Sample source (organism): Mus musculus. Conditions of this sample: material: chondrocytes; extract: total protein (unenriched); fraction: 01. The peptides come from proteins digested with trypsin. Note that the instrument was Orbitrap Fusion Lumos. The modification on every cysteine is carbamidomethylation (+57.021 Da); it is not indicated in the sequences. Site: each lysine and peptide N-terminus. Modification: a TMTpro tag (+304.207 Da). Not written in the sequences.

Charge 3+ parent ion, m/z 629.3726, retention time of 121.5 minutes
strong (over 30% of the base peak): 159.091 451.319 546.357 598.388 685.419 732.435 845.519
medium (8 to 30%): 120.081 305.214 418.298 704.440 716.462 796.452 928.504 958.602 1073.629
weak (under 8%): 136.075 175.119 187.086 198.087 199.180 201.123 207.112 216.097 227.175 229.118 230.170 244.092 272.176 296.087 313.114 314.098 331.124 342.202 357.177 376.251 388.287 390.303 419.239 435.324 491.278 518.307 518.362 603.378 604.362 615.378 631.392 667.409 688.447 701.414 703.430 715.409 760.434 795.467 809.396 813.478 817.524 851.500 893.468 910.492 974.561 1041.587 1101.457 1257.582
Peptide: LQWLLDQSFK
Probability: 0.99
Modifications: only the fixed ones | Calculated monoisotopic mass: 1885.0959 Da | Precursor mass error: +0.1 ppm | Intensity explained: 85% | From protein: Endoplasmic reticulum aminopeptidase 1 (Erap1, Q9EQH2) | Neutral mass: 1885.096 Da | Order taken from the database: none
Assignments:
m/z 732.435: b3
m/z 546.357: b2
m/z 451.319: y1
m/z 845.519: b4
m/z 598.388: y2
m/z 685.419: y3
m/z 159.091: imm(W)
m/z 418.298: b1
m/z 704.440: a3
m/z 120.081: imm(F)
m/z 928.504: y5
m/z 796.452: y4-NH3
m/z 305.214: intact tag
m/z 1073.629: b6
m/z 958.602: b5
m/z 813.478: y4
m/z 795.467: y4-H2O
m/z 817.524: a4
m/z 390.303: a1
m/z 244.092: internal DQ
m/z 1041.587: y6
m/z 229.118: internal LD
m/z 518.362: a2
m/z 313.114: internal DQS-H2O
m/z 667.409: y3-H2O
m/z 715.409: b3-NH3
m/z 199.180: internal LL-CO
m/z 331.124: internal DQS
m/z 198.087: internal QS-H2O
m/z 910.492: y5-H2O
m/z 227.175: internal LL
m/z 342.202: internal LLD
m/z 201.123: internal LD-CO
m/z 357.177: internal LDQ
m/z 216.097: internal QS